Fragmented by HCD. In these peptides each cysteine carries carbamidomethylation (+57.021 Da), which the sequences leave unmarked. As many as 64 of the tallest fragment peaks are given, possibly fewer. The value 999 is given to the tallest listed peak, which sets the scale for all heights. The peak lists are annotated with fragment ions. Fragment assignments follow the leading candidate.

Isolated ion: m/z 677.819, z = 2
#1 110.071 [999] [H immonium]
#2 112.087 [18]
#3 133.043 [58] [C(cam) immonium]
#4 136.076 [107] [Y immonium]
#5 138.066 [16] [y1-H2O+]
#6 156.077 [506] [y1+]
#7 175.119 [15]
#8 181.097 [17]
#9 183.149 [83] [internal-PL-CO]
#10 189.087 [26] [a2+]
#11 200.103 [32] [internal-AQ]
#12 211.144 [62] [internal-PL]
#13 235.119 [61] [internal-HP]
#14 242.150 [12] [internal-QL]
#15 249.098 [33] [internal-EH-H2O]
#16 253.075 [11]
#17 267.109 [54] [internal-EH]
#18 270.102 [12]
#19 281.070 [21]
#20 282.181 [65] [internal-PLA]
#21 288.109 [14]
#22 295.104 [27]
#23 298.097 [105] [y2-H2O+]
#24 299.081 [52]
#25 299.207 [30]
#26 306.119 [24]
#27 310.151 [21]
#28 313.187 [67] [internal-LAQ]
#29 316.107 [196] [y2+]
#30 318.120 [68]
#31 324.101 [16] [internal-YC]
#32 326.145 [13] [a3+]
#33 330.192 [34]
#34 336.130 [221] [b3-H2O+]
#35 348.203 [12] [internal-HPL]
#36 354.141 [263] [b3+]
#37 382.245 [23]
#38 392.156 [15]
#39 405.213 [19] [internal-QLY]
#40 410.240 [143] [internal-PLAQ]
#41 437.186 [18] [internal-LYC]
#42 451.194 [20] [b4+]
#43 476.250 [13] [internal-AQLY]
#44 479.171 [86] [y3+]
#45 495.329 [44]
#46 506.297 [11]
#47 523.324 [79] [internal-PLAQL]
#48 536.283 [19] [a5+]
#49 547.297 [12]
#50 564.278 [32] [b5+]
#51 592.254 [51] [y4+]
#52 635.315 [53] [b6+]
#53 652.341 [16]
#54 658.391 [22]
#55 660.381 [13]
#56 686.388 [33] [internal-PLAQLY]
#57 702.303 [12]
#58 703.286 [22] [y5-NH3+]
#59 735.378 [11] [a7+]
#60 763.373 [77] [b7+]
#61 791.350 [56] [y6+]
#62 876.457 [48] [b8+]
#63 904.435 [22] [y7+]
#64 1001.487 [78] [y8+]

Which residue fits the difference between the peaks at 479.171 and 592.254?
The peaks are 113.083 apart, matching leucine or isoleucine (L/I) with residue mass 113.084.

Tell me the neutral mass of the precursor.
Computed: 1353.623 Da. Method: (m/z − 1.00728) × 2.

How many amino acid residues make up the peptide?
It contains 11 residues.

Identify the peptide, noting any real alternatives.
1. SEHPLAQLYCH - 99%

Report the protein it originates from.
cGMP-specific 3',5'-cyclic phosphodiesterase (PDE5A, O76074), residues 668 to 678.

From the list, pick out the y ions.
y1, y2, y3, y4, y6, y7 and y8.